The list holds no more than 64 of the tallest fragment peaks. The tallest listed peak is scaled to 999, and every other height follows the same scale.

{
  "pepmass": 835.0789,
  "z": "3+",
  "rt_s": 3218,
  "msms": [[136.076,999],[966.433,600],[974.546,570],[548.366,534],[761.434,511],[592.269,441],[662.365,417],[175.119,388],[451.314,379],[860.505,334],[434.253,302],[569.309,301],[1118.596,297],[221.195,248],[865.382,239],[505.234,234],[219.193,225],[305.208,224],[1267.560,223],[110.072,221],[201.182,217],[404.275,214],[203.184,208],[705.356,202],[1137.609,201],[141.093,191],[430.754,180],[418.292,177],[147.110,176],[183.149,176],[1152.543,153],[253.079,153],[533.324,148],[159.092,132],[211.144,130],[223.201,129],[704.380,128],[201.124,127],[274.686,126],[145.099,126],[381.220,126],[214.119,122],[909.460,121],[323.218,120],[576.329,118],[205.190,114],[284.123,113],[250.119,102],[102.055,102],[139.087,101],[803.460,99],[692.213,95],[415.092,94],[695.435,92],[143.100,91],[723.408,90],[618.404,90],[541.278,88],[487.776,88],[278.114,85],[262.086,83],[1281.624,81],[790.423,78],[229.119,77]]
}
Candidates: {"[+304.2054]-EVEVVNYVDSVTC[+57.0215]ISGGTDR": "very strong"}
Formula: C98[13C]7H171N28[15N]O39S
Precursor mass error: -2.6 ppm
Share of listed intensity explained: 50%
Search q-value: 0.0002
Residues the ladder does not order: S10-V11, G16-D19
Interpreted peaks: 175.119 = y1; 505.234 = y5; 592.269 = y6; 705.356 = y7; 865.382 = y8; 966.433 = y9; 1152.543 = y11; 1267.560 = y12; 434.253 = b1; 533.324 = b2; 662.365 = b3; 761.434 = b4; 860.505 = b5; 974.546 = b6; 1137.609 = b7; 201.124 = int. VT; 214.119 = int. VN; 229.119 = int. VE; 250.119 = int. NY-CO; 262.086 = int. TC[+57.0215]; 278.114 = int. NY; 102.055 = E immonium; 136.076 = Y immonium

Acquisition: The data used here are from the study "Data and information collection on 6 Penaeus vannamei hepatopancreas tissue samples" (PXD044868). The sample was sourced from Penaeus vannamei. Sample details: material: hepatopancreas; treatment: white spot syndrome virus infection; time: 12 h post infection. The proteins were cleaved with trypsin. Acquired on Q Exactive HF.